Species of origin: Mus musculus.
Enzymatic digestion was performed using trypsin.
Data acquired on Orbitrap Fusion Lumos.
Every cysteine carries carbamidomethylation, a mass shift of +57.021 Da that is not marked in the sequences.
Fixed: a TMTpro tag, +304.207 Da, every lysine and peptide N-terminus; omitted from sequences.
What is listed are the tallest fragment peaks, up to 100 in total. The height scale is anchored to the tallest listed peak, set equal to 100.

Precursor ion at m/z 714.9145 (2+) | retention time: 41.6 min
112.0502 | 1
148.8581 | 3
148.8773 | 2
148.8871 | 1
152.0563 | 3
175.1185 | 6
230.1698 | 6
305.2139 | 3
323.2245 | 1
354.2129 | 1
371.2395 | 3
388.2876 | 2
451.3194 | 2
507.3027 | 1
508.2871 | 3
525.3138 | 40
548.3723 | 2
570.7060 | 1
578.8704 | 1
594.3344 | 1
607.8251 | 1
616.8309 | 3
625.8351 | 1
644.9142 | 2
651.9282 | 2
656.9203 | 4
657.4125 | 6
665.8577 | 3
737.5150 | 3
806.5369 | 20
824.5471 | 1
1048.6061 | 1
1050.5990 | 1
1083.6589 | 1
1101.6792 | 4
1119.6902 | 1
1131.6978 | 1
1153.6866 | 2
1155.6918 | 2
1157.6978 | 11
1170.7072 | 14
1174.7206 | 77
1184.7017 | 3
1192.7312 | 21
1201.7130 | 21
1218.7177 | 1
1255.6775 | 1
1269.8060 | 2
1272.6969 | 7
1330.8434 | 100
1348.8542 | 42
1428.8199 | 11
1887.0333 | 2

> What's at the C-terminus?
Arginine (R).

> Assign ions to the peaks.
ion	m/z
y1	175.1185
intact tag	305.2139
y3-17	354.2129
y3	371.2395
y5-17	508.2871
y5	525.3138
b6-98(2+)	578.8704
y6-98	594.3344
b1	737.5150
b2-98	806.5369
precursor	1428.8199

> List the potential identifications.
KS[Phospho]PGPVR (0.99)

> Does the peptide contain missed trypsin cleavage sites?
1, C-terminal to K1.

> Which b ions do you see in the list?
b1.

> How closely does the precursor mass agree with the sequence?
Theoretical m/z 714.9146; mass error -0.2 ppm.